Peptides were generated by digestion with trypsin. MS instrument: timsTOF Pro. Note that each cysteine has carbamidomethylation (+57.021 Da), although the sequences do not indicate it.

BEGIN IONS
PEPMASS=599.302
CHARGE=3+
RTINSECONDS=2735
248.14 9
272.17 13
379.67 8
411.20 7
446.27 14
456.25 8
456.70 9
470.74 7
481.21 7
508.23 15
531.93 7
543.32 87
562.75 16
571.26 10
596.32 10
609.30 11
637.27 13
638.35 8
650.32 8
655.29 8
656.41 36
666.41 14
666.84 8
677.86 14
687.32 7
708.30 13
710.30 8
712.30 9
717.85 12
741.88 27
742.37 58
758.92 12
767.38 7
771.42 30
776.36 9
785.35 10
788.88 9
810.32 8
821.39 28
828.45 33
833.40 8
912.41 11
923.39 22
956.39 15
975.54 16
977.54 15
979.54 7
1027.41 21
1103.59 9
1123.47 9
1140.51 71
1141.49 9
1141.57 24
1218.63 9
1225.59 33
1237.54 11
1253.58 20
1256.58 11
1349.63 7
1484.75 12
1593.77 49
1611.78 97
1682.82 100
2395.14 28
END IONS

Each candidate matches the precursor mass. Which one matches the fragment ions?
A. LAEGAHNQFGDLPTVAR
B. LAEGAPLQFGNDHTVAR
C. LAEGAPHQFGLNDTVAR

Candidate A. Matched b and y ions per candidate: 16 for A, 5 for B and 5 for C.

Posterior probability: 0.99
Assigned peaks: 272.17 = y5^2+ | 411.20 = b8^2+ | 446.27 = y4 | 543.32 = y5 | 656.41 = y6 | 677.86 = y12^2+ | 717.85 = b14-17^2+ | 741.88 = y14^2+ | 767.38 = b15-17^2+ | 771.42 = y7 | 821.39 = b8 | 828.45 = y8 | 833.40 = y16-17^2+ | 975.54 = y9 | 1103.59 = y10 | 1123.47 = b11-17 | 1140.51 = b11 | 1225.59 = a12 | 1253.58 = b12 | 1593.77 = y15-18 | 1611.78 = y15 | 1682.82 = y16